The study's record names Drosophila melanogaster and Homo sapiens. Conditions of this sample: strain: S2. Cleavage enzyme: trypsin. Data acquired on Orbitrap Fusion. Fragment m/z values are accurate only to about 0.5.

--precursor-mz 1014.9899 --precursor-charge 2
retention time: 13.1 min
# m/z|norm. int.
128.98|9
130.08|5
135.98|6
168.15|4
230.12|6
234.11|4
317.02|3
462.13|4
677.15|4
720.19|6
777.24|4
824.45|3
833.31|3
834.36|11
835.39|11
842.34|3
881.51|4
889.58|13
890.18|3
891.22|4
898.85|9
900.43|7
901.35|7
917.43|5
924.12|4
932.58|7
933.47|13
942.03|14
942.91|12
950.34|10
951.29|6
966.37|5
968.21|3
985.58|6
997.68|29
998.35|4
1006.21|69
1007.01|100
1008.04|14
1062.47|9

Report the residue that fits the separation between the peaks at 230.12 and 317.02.
The gap equals 86.90 and corresponds to serine (S), which has a residue mass of 87.03.

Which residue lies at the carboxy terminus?
K (lysine).

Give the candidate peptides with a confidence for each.
QTSYKEDDLDRETTISK (prob. 99%)

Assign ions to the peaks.
234.11 → y2+
1062.47 → y9+
900.43 → y15++
230.12 → b2+
317.02 → b3+
898.85 → b15++
128.98 → y1-H2O+
462.13 → b4-H2O+
720.19 → b6-NH3+
950.34 → b8-NH3+
889.58 → b15-H2O++
824.45 → a7+
834.36 → y7+ or b7-H2O+
942.03 → b16++ or y16-H2O++
1006.21 → precursor-H2O++
135.98 → Y immonium
951.29 → b8-NH3+ isotope

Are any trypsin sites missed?
2 skipped, after K5 and R11.

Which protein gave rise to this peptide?
Zinc finger protein ZIPIC (ZIPIC, Q9VAB8, Drosophila melanogaster), residues 90 to 106.

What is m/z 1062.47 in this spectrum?
Identity of m/z 1062.47: y9+ - the last 9 residues (LDRETTISK), charge 1+.